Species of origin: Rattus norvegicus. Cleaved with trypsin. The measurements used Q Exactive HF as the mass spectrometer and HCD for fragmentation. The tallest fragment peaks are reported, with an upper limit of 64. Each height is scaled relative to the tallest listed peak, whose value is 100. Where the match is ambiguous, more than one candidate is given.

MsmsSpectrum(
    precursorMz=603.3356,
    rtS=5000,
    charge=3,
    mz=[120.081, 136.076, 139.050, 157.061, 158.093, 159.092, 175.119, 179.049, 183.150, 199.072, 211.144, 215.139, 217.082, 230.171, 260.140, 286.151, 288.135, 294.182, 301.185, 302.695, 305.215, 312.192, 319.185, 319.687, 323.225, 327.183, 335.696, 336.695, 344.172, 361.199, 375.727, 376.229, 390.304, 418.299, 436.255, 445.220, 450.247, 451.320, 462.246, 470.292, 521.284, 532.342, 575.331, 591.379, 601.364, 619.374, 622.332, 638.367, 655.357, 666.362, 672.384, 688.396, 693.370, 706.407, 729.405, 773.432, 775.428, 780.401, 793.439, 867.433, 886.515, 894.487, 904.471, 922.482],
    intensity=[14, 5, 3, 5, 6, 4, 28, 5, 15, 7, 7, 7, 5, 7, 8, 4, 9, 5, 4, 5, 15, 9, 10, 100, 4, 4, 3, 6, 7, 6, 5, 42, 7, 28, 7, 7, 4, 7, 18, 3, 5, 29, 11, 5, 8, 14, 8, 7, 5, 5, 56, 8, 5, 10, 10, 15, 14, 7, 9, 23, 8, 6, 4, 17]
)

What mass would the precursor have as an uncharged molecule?
It comes to 1806.985 Da, via (m/z − 1.00728) × 3.

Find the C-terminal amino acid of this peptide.
That is arginine (R).

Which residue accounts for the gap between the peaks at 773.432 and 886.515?
Difference 113.083, in line with leucine or isoleucine (L/I) (residue mass 113.084).

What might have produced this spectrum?
- (tmtpro)-LNSSSELTPITWR	99%

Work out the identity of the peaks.
158.093 is y1-NH3 | 159.092 is imm W | 175.119 is y1 | 183.150 is internal PI-CO | 199.072 is internal SE-H2O | 211.144 is internal PI | 215.139 is internal LT | 217.082 is internal SE | 260.140 is internal TW-CO | 288.135 is internal TW | 294.182 is internal LTP-H2O | 305.215 is cleaved tag | 312.192 is internal LTP | 336.695 is y5++ | 344.172 is y2-NH3 | 361.199 is y2 | 390.304 is a1 | 418.299 is b1 | 445.220 is y3-NH3 | 462.246 is y3 | 532.342 is b2 | 575.331 is y4 | 591.379 is a3 | 601.364 is b3-H2O | 619.374 is b3 | 655.357 is y5-NH3 | 672.384 is y5 | 688.396 is b4-H2O | 706.407 is b4 | 773.432 is y6 | 775.428 is b5-H2O | 793.439 is b5 | 886.515 is y7 | 894.487 is a6 | 904.471 is b6-H2O | 922.482 is b6

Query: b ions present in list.
b1, b2, b3, b4, b5 and b6.

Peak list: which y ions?
y1, y2, y3, y4, y5, y6 and y7.